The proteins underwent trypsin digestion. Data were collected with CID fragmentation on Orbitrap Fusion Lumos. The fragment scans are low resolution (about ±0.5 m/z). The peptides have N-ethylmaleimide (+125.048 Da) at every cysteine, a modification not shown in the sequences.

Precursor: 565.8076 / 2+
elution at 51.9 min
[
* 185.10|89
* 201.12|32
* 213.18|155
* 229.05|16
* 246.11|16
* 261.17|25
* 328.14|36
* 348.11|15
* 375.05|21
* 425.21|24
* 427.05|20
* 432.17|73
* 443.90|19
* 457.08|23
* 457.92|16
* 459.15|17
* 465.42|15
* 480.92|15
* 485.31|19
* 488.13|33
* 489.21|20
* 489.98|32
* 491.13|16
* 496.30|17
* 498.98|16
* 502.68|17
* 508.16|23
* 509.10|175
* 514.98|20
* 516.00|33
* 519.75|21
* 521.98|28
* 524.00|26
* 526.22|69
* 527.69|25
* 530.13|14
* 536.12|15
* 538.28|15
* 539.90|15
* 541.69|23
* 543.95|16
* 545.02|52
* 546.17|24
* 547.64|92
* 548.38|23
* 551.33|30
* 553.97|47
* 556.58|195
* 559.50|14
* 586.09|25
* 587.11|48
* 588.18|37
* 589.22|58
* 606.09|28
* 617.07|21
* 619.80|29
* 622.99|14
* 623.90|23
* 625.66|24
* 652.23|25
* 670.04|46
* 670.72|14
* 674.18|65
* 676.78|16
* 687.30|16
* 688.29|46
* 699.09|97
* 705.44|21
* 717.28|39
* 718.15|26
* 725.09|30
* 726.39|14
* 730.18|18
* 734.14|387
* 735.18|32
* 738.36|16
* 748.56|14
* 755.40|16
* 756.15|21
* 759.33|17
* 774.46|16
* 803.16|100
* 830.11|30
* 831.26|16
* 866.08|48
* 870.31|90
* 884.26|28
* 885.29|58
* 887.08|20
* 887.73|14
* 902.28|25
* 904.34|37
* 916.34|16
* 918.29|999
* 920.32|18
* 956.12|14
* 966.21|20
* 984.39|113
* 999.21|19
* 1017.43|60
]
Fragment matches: 432.17 y3 +WVK | 674.18 y5 +EI | 803.16 y6 +E | 918.29 y7 +D | 1017.43 y8 +V | 509.10 y8(2+) | 213.18 b2 +IV | 328.14 b3 +D | 457.08 b4 +E | 586.09 b5 +E | 699.09 b6 +I | 885.29 b7 +W | 984.39 b8 +V | 185.10 a2 | 556.58 p-H2O(2+)
Interpretation: IVDEEIWVK [0.99]
Elemental formula: C53H83N11O16
Calculated mass: 1129.6019 Da
Precursor error: -1.1 ppm
Neutral mass: 1129.601 Da